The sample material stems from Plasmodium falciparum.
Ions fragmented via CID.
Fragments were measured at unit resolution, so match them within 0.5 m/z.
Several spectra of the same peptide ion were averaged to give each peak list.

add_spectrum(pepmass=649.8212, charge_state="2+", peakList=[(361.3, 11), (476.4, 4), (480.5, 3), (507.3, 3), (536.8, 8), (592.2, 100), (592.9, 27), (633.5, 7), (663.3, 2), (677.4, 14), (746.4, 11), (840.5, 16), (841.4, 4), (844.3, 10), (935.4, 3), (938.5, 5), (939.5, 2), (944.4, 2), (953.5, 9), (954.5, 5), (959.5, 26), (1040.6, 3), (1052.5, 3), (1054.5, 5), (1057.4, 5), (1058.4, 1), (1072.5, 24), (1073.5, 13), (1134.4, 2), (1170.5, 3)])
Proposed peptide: KLNVS[+79.9663]SNDITK
How sure: moderate, 80%
Other candidates: KLNVSS[+79.9663]NDITK, very weak, 20%
Too few site-determining ions to place the modification firmly.
Peak labels (best match): y3 at 361.3, y4 at 476.4, y9-H3PO4(2+) at 480.5, y10-H3PO4(2+) at 536.8, y6 at 677.4, y7-H3PO4 at 746.4, b8-H3PO4 at 840.5, b8-H3PO4+i at 841.4, y7 at 844.3, b8 at 938.5, b8+i at 939.5, b9-H3PO4 at 953.5, b9-H3PO4+i at 954.5, y9-H3PO4 at 959.5, y9-NH3 at 1040.6, b10-H3PO4 at 1054.5, y9 at 1057.4, y9+i at 1058.4, y10-H3PO4 at 1072.5, y10-H3PO4+i at 1073.5, b10-H2O at 1134.4, y10 at 1170.5